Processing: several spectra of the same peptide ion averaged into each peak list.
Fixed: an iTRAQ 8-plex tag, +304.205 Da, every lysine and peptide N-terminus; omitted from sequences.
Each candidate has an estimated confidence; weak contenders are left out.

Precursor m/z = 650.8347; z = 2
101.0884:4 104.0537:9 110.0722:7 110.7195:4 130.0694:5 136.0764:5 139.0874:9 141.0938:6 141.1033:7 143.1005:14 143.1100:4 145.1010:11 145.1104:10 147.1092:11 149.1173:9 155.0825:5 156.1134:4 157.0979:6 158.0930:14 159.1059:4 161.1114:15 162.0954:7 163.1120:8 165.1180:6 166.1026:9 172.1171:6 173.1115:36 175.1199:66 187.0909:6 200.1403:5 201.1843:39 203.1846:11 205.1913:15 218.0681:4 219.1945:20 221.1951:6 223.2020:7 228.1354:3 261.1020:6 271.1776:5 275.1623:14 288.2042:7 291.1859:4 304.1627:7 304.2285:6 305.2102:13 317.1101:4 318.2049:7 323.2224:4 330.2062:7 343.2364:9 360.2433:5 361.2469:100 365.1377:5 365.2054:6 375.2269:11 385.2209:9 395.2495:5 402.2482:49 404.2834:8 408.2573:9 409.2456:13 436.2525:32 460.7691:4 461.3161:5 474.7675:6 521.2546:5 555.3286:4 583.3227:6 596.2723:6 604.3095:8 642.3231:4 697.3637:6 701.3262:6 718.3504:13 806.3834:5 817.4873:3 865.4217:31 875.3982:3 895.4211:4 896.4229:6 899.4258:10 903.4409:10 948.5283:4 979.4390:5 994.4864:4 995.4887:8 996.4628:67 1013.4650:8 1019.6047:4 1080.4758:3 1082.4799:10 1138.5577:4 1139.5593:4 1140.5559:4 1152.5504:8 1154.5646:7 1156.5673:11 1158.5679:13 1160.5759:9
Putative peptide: MFNSDNLR
Posterior probability: 0.99
Mods: only the fixed ones; Calculated monoisotopic mass: 1299.6548 Da; Cleavages seen: 6 of 7
Peak identities: 104.0537 (immonium M); 158.0930 (y(1)-NH3); 175.1199 (y(1)); 271.1776 (y(2)-NH3); 288.2042 (y(2)); 305.2102 (whole tag); 317.1101 (int NSD); 385.2209 (y(3)-NH3); 402.2482 (y(3)); 408.2573 (a(1)); 436.2525 (b(1)); 555.3286 (a(2)); 583.3227 (b(2)); 604.3095 (y(5)); 642.3231 (precursor-NH3²⁺); 697.3637 (b(3)); 701.3262 (y(6)-NH3); 718.3504 (y(6)); 865.4217 (y(7)); 899.4258 (b(5)); 1013.4650 (b(6))

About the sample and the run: The sample material stems from Escherichia coli. Note that fragmentation was by HCD.